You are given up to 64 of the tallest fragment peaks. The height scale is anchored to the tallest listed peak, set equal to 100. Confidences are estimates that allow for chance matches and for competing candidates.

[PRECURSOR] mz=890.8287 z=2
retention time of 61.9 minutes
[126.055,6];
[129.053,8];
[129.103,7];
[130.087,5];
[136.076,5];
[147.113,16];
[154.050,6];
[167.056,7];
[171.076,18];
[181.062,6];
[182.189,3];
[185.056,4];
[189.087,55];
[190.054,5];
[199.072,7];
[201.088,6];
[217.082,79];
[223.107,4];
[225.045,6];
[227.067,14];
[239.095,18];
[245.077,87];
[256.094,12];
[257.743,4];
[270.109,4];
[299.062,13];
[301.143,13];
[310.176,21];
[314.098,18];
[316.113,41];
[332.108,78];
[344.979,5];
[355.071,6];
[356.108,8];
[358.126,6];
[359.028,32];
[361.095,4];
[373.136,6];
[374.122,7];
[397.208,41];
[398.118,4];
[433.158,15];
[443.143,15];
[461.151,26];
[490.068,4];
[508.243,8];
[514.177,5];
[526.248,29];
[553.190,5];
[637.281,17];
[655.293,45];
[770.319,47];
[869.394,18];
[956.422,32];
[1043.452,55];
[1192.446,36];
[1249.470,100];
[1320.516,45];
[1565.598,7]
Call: SEDEAGC(mmts)SSVDEESYK (confidence 0.99)
Modifications: methylthio (MMTS) blocking on C7 | Molecular formula: C69H105N17O34S2 | Calculated monoisotopic mass: 1779.6451 Da | Error: -1.3 ppm | Matched intensity: 83% | Bond coverage: 14 of 15 | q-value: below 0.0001 | Taxon: Homo sapiens | Neutral mass: 1779.643 Da | Order not shown by the fragments: S1-E2
Peak identities: {"1249.47": "y11", "245.08": "int. ED", "217.08": "b2", "332.11": "b3", "189.09": "a2", "1043.45": "y9", "770.32": "y6", "655.29": "y5", "1320.52": "y12", "316.11": "int. DEA", "397.21": "y3", "1192.45": "y10", "956.42": "y8", "526.25": "y4", "461.15": "b4", "310.18": "y2", "314.10": "b3-H2O", "869.39": "y7", "637.28": "y5-H2O", "147.11": "y1", "443.14": "b4-H2O", "433.16": "a4", "227.07": "int. ED-H2O", "356.11": "int. EDE-H2O", "508.24": "y4-H2O", "129.10": "y1-H2O", "199.07": "b2-H2O", "374.12": "int. EDE", "373.14": "int. DEAG", "201.09": "int. EA", "136.08": "Imm-Y", "514.18": "b5-H2O", "130.09": "y1-NH3"}

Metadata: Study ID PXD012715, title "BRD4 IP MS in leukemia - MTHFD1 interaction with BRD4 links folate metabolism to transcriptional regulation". Species: Homo sapiens. The sample: material: nuclear extract of leukemia cells; extract: BRD4 immunopurification, on-bead digest. Peptides were generated by digestion with trypsin. Peptides were fragmented with HCD and the spectra were recorded on Q Exactive.